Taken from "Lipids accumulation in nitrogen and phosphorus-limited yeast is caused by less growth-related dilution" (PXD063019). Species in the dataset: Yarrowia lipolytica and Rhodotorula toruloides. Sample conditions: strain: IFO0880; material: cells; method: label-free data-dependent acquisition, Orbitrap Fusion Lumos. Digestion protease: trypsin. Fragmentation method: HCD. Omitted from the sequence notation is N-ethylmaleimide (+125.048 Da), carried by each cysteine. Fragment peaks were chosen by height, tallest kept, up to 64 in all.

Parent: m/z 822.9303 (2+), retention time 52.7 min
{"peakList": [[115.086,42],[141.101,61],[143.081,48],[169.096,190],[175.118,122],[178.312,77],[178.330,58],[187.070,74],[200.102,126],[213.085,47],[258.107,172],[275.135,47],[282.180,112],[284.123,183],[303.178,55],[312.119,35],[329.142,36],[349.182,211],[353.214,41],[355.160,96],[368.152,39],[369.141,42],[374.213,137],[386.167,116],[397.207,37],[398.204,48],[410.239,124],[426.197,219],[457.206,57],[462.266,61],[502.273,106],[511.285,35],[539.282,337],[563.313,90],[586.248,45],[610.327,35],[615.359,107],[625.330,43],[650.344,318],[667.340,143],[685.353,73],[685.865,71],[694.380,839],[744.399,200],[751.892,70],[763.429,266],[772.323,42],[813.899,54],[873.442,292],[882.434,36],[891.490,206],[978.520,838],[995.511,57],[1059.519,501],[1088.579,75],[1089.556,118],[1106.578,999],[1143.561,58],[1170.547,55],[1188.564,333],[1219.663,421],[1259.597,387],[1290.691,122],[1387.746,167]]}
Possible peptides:
* AADPALQSQLSTISSR, 99%
PTMs: none
Precursor error: -1.1 ppm
Intensity explained: 69%
Bonds covered: 13 of 15
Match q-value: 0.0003
Neutral mass: 1643.846 Da
Fragment matches: 115.086 a2, 141.101 int PA-CO, 143.081 b2, 169.096 int PA, 175.118 y1, 187.070 int AD, 213.085 int DP, 258.107 b3, 282.180 int PAL, 284.123 int ADP, 349.182 y3, 355.160 b4, 397.207 int DPAL, 398.204 a5, 410.239 int PALQ, 426.197 b5, 462.266 y4, 511.285 a6, 539.282 b6, 563.313 y5, 610.327 y11^2, 625.330 int PALQSQ, 650.344 y6, 667.340 b7, 685.865 y13-NH3^2, 694.380 y13^2, 751.892 y14^2, 763.429 y7, 882.434 b9, 891.490 y8, 978.520 y9, 995.511 b10, 1089.556 y10-NH3, 1106.578 y10, 1219.663 y11, 1290.691 y12, 1387.746 y13